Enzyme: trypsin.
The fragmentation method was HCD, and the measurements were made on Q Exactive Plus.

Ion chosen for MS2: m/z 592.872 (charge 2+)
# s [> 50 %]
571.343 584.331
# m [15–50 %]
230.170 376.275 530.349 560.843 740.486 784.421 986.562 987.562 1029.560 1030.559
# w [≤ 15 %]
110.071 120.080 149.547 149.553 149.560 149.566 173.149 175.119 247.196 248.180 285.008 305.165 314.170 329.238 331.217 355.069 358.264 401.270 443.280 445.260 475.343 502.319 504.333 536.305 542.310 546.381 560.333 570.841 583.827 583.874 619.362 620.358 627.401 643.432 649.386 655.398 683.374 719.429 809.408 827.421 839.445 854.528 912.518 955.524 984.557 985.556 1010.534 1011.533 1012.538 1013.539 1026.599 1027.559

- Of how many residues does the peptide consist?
  A total of 7 residues.

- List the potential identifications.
  [+229.1629]-TNPLPGK[+229.1629], very high

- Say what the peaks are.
  376.28 [y1 +K[+229.1629]] | 530.35 [y3 +PG] | 643.43 [y4 +L] | 740.49 [y5 +P] | 854.53 [y6 +N] | 331.22 [b1 +[+229.1629]-T] | 445.26 [b2 +N] | 542.31 [b3 +P] | 655.40 [b4 +L] | 358.26 [y1-H2O] | 627.40 [a4] | 230.17 [intact tag]

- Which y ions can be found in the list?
  y1, y3, y4, y5 and y6.

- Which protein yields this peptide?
  Aspartic-type endopeptidase-like protein (CTHT_0015070, G0S1W5, Chaetomium thermophilum), residues 191 to 197.

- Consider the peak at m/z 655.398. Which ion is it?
  Assignment for m/z 655.398: b4, i.e. the first 4 residues (TNPL), charge 1+.

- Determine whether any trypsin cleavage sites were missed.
  Zero.